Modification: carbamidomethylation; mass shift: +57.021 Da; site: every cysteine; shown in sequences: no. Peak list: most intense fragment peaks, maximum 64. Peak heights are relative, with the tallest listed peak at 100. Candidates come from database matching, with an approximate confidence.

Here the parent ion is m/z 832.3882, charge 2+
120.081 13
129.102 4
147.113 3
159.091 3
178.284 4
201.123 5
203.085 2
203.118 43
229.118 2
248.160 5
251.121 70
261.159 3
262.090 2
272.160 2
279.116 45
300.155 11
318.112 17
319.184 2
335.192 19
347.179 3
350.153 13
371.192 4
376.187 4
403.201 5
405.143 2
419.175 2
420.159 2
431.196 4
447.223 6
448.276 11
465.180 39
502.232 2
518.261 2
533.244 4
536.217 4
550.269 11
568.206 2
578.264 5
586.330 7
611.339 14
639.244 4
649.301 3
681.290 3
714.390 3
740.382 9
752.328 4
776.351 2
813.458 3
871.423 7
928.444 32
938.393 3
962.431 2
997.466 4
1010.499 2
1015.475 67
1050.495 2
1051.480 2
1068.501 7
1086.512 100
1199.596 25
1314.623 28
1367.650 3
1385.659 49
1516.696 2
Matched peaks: 147.113 = y1 +K, 248.160 = y2 +T, 335.192 = y3 +S, 448.276 = y4 +L, 611.339 = y5 +Y, 740.382 = y6 +E, 871.423 = y7 +M, 928.444 = y8 +G, 1015.475 = y9 +S, 1086.512 = y10 +A, 1199.596 = y11 +I, 1314.623 = y12 +D, 1385.659 = y13 +A, 1516.696 = y14 +M, 279.116 = b2 +FM, 350.153 = b3 +A, 465.180 = b4 +D, 578.264 = b5 +I, 649.301 = b6 +A, 129.102 = y1-H2O, 997.466 = y9-H2O, 1068.501 = y10-H2O, 1367.650 = y13-H2O, 251.121 = a2, 550.269 = a5, 201.123 = internal LS, 203.085 = internal MA, 229.118 = internal DI, 272.160 = internal IAS, 300.155 = internal ADI, 318.112 = internal MAD, 371.192 = internal ADIA, 405.143 = internal SGME, 431.196 = internal MADI, 120.081 = imm(F)
Potential peptides:
1. FMADIASGMEYLSTK (confidence 0.99)
Chemical formula: C73H114N16O24S2 | Theoretical neutral mass: 1662.7633 Da | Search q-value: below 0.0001 | Protein's organism: Homo sapiens | Precursor neutral mass: 1662.762 Da

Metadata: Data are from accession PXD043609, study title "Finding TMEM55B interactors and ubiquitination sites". Sample organism: Homo sapiens. Conditions of this sample: strain: U2OS; material: cells; genotype: overexpression of TMEM55B-GFP; extract: GFP immunoprecipitation, gel bands. Digestion of the proteins employed trypsin. Mass spectrometer Orbitrap Fusion Lumos, fragmentation HCD.